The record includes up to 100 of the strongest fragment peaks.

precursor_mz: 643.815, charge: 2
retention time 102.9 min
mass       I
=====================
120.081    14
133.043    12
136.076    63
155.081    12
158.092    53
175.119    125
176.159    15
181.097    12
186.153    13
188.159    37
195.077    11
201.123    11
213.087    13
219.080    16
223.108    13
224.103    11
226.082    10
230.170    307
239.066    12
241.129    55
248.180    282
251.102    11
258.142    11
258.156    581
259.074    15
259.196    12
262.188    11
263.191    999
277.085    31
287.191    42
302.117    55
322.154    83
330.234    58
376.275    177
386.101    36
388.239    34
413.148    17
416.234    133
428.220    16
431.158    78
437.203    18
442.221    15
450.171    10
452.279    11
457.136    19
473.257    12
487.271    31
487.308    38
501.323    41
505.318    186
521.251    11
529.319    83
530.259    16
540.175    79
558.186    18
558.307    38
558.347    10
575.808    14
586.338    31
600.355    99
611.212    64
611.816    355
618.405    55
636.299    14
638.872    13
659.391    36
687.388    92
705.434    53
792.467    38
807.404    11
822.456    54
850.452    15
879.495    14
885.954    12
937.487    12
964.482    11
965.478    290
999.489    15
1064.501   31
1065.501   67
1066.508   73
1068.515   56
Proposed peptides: {"(+229.16)-GELASYDM(+15.99)R": "high"}
Formula: C51[13C]4H88N13[15N]O19S; Theoretical neutral mass: 1285.6175 Da; Intensity explained: 45%; Backbone bonds with an ion: 8 of 8; Organism: Homo sapiens; Order taken from the database: none
Marked peaks: 136.076 is Y immonium, 158.092 is y1-NH3+, 175.119 is y1+, 230.170 is cleaved tag, 258.156 is y2-CH4SO+, 259.196 is a1+, 287.191 is b1+, 322.154 is y2+, 388.239 is a2+, 416.234 is b2+, 501.323 is a3+, 529.319 is b3+, 600.355 is b4+, 611.816 is p-CH4SO++, 659.391 is a5+, 687.388 is b5+, 807.404 is y7-CH4SO+, 822.456 is a6+, 850.452 is b6+, 937.487 is a7+, 965.478 is b7+

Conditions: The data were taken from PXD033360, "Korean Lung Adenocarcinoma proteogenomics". The analysed material came from Homo sapiens. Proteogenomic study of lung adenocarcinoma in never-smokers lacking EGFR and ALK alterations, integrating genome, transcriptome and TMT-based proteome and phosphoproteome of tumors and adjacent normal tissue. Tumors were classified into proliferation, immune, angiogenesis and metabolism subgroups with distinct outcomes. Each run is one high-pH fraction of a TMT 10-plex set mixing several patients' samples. Sample conditions: material: lung tissue; clinical group: never-smoker lung adenocarcinoma without EGFR or ALK alteration; extract: tryptic peptides, high-pH reversed-phase fraction, global proteome; fraction: 1. Proteolytic enzyme: trypsin. Fragmentation: HCD; instrument: Q Exactive.